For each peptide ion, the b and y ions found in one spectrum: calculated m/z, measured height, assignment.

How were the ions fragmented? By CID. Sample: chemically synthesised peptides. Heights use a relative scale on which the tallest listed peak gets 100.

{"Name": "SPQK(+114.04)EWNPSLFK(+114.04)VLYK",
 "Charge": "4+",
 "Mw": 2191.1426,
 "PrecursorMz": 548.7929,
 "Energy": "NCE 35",
 "mz_values": [185.0921, 261.6679, 278.1479, 310.1761, 313.1506, 342.6692, 371.2219, 382.7369, 403.5728, 423.2602, 435.7089, 441.5871, 456.2711, 492.7303, 503.6135, 512.8131, 522.3286, 541.2567, 555.2885, 556.3292, 557.6144, 584.7727, 590.6371, 604.8555, 627.3403, 628.3318, 641.3148, 661.8770, 670.0266, 682.6863, 684.3311, 702.3774, 714.8489, 754.9166, 764.4665, 819.4379, 835.9179, 870.4105, 885.4521, 911.5349, 941.9941, 984.4534, 1024.6190, 1208.7037],
 "intensity_values": [4, 2, 2, 26, 2, 10, 2, 10, 14, 19, 25, 4, 10, 27, 7, 6, 32, 2, 2, 3, 5, 7, 4, 100, 15, 11, 13, 47, 16, 8, 12, 5, 6, 19, 8, 6, 3, 5, 6, 7, 2, 6, 2, 1],
 "ann": ["b2", "y4++", "b4++", "y2", "b3", "b5++", "y8+++", "y5++", "y9+++", "y3", "b6++", "y10+++", "y6++", "b7++", "y11+++", "y7++", "y4", "b8++", "b4", "y8++", "b12+++", "b9++", "b13+++", "y9++", "y13+++", "b14+++", "b10++", "y10++", "y14+++", "b15+++", "b5", "y15+++", "b11++", "y11++", "y5", "y12++", "b12++", "b6", "b13++", "y6", "b14++", "b7", "y7", "y9"]}

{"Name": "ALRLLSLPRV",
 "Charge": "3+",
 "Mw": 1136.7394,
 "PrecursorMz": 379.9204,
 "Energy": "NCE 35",
 "mz_values": [118.0863, 185.1284, 186.1237, 242.6657, 274.1874, 284.2025, 286.1818, 327.7185, 341.2296, 342.7238, 371.2401, 454.3136, 477.3164, 484.3242, 510.8375, 533.8584, 567.3977, 571.3562, 654.4297, 767.5138],
 "intensity_values": [1, 2, 9, 5, 2, 18, 8, 11, 6, 3, 100, 4, 16, 7, 2, 2, 8, 21, 13, 3],
 "ann": ["y1", "b2", "y3++", "y4++", "y2", "b5++", "y5++", "b6++", "b3", "y6++", "y3", "b4", "y8++", "y4", "b9++", "y9++", "b5", "y5", "b6", "b7"]}

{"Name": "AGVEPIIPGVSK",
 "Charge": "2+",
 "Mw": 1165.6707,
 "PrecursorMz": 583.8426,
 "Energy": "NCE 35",
 "mz_values": [228.1343, 234.1448, 357.1768, 405.7578, 454.2296, 470.2791, 487.2875, 519.8134, 548.3240, 567.3137, 600.3715, 680.3978, 713.4556, 810.5084, 933.5404, 939.5510],
 "intensity_values": [7, 2, 32, 7, 3, 7, 35, 4, 2, 6, 4, 25, 3, 100, 5, 8],
 "ann": ["b3", "y2", "b4", "y8++", "b5", "y9++", "y5", "y10++", "y11++", "b6", "y6", "b7", "y7", "y8", "b10", "y9"]}

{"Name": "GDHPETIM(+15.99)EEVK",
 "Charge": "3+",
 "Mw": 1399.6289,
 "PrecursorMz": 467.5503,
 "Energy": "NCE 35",
 "mz_values": [147.1128, 173.0557, 246.1812, 310.1146, 319.1324, 326.1545, 375.2238, 382.6966, 407.1674, 433.2204, 449.1922, 504.2664, 513.7135, 536.2100, 546.2681, 578.2348, 614.7975, 627.7690, 637.2576, 651.3018, 750.3417, 764.3859],
 "intensity_values": [5, 2, 12, 6, 4, 21, 25, 11, 2, 5, 33, 31, 2, 5, 6, 13, 3, 6, 17, 100, 9, 3],
 "ann": ["y1", "b2", "y2", "b3", "b6++", "y5++", "y3", "y6++", "b4", "y7++", "b8++", "y4", "b9++", "b5", "y9++", "b10++", "y10++", "b11++", "b6", "y5", "b7", "y6"]}